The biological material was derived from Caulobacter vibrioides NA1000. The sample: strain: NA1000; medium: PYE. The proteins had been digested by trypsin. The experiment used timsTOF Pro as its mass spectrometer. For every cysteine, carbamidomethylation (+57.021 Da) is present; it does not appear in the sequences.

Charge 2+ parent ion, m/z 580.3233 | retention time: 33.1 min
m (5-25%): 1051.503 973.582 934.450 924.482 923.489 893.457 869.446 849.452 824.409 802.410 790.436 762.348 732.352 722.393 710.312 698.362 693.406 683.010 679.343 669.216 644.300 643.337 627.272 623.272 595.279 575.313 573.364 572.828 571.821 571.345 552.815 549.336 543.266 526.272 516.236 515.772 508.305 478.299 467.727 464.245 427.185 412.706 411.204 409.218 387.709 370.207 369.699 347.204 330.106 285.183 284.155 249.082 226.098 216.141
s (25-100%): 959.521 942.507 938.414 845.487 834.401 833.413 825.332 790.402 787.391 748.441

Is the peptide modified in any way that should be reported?
None.

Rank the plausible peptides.
1) LSNPAQAALFK (prob. 0.99)

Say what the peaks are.
y4: 478.299
y5: 549.336
prec-NH3^2+: 571.821
y7: 748.441
y8: 845.487
b9-NH3: 849.452
y9-NH3: 942.507
y9: 959.521